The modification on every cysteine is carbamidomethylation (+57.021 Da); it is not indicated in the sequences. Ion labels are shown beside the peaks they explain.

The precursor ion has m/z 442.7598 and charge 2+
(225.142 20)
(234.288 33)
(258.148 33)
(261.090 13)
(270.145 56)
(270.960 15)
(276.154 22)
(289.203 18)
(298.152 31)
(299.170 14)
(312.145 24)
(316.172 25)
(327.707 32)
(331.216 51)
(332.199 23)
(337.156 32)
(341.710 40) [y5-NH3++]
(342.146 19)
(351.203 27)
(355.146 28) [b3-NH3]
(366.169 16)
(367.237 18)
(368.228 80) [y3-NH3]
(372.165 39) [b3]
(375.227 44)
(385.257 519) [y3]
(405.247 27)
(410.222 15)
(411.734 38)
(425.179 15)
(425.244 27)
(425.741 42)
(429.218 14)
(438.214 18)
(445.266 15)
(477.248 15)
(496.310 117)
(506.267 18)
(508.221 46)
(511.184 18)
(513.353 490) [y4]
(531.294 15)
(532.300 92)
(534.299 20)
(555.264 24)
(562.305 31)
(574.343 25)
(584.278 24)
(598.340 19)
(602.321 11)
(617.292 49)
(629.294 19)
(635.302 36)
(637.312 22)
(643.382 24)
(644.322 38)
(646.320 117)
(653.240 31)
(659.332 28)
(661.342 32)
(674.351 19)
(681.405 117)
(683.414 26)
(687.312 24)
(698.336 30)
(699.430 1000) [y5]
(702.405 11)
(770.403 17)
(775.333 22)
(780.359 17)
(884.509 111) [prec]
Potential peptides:
- GQWKPIR - weak
Precursor neutral mass: 883.505 Da

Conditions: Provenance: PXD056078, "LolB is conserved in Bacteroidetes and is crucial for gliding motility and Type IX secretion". This one is from Flavobacterium johnsoniae. Protease for the digest: trypsin. The mass spectrometer was timsTOF Pro.